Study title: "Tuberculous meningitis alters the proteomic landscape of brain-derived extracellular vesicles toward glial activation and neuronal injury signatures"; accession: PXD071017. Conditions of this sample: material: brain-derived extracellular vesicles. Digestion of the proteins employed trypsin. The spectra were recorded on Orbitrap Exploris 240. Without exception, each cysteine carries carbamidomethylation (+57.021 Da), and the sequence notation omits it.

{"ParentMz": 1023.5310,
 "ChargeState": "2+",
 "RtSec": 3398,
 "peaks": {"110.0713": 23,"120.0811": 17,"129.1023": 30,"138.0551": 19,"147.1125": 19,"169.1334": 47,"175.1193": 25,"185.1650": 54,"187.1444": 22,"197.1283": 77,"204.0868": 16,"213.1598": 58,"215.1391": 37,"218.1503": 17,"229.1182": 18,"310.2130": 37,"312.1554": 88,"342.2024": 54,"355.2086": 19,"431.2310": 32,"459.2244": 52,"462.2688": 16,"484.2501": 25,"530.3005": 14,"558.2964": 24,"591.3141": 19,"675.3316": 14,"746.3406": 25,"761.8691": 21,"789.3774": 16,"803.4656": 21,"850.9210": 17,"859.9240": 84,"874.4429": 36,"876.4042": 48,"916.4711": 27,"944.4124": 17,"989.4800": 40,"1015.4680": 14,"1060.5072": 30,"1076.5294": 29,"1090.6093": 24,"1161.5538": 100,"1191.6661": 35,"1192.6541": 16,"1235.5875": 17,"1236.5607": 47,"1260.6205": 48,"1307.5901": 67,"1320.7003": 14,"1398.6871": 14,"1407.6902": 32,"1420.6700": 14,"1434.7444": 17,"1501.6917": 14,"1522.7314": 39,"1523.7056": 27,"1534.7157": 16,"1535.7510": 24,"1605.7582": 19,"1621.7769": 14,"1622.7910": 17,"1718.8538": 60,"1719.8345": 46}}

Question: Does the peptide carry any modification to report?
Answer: No reportable modification.

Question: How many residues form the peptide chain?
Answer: Length: 18 residues.

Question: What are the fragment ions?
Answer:
147.1125  y1+
218.1503  y2+
355.2086  y3+
484.2501  y4+
746.3406  y6+
874.4429  y7+
989.4800  y8+
1060.5072  y9+
1161.5538  y10+
1260.6205  y11+
1407.6902  y12+
1522.7314  y13+
761.8691  y13++
1621.7769  y14+
1718.8538  y15+
859.9240  y15++
916.4711  y16++
215.1391  b2+
129.1023  y1-H2O+
850.9210  y15-H2O++
197.1283  b2-H2O+
310.2130  b3-H2O+
187.1444  a2+
312.1554  internal-PVD
459.2244  internal-PVDF
558.2964  internal-PVDFV
110.0713  H immonium
120.0811  F immonium
1622.7910  y14+ M+1

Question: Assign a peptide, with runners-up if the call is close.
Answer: ITLPVDFVTADKFDEHAK (0.99)

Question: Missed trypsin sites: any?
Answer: Missed sites: 1, after K12.

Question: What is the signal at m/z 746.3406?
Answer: m/z 746.3406, ion y6+, the last 6 residues (FDEHAK), charge 1+.

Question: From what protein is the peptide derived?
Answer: Phosphoglycerate kinase (G1TLE3), residues 280 to 297; the same sequence is also encoded elsewhere (other genes: 1).

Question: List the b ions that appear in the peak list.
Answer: b2.